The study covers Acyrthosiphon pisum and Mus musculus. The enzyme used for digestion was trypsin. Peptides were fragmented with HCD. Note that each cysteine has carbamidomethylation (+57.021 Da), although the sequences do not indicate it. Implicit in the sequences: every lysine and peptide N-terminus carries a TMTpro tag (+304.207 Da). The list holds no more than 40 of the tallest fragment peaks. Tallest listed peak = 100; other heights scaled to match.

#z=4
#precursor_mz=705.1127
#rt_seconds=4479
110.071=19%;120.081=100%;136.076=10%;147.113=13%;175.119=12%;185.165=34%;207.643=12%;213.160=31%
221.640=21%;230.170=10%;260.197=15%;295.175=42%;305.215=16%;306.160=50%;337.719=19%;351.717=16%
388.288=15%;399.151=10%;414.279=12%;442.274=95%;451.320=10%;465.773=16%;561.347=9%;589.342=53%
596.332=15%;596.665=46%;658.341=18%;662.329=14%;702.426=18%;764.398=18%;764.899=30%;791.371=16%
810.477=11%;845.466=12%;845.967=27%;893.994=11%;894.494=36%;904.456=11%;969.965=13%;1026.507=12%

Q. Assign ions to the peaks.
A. {"Imm-F": 120.081, "b1": 442.274, "b2": 589.342, "y2": 306.160, "b2++": 295.175, "b1++": 221.640, "Imm-H": 110.071, "b3": 702.426, "intact tag": 305.215, "b5++": 465.773, "y6": 791.371, "b3++": 351.717, "y5": 662.329, "a1": 414.279, "y1": 175.119, "y7": 904.456, "a2": 561.347}

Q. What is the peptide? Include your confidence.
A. HFILDECDKM(+15.99)LEQLDMR - 0.99

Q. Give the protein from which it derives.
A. Spliceosome RNA helicase Ddx39b (Ddx39b, Q9Z1N5, Mus musculus), residues 192 to 208.